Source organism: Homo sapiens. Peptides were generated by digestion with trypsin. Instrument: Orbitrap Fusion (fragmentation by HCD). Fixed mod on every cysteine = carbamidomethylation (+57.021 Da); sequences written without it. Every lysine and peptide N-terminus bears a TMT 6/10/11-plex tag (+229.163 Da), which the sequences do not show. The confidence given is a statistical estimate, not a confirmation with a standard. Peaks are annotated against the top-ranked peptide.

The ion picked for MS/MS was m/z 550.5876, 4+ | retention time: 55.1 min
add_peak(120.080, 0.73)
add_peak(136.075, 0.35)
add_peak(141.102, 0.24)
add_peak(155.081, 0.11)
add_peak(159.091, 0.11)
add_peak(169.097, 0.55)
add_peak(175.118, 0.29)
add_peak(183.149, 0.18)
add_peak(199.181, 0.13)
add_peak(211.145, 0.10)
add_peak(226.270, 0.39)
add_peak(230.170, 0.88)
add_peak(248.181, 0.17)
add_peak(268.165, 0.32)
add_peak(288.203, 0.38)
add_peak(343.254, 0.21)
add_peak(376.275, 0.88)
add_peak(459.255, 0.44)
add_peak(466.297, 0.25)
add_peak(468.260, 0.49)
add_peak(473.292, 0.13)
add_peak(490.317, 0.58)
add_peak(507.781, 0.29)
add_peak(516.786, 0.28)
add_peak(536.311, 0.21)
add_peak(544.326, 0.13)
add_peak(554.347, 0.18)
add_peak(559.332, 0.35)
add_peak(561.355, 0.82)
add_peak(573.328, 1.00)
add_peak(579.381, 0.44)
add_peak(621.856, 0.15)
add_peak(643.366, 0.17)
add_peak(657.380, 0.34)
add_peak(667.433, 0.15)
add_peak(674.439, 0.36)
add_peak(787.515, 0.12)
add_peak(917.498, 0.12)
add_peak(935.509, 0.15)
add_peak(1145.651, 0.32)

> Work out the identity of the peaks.
b9++ at 573.328; intact tag at 230.170; y1 at 376.275; y3 at 561.355; y2 at 490.317; int. PA at 169.097; b7++ at 468.260; b3 at 579.381; b7-H2O++ at 459.255; y4 at 674.439; b11++ at 657.380; b9 at 1145.651; int. PAV at 268.165; b8-H2O++ at 507.781; b8++ at 516.786; b2 at 466.297; int. PA-CO at 141.102; int. LP-CO at 183.149; b10++ at 621.856; b7 at 935.509; y2-NH3 at 473.292; y3-NH3 at 544.326; b7-H2O at 917.498; int. LP at 211.145

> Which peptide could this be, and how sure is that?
{"VHLPN[Deamidated]GSPIPAVLLANK": "95%"}

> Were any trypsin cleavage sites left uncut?
It has none.

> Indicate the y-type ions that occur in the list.
y1, y2, y3 and y4.

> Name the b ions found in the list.
b2, b3, b7, b8, b9, b10 and b11.

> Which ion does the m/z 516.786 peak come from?
The peak at m/z 516.786 is the ion b8++, which here means the first 8 residues (VHLPNGSP), charge 2+.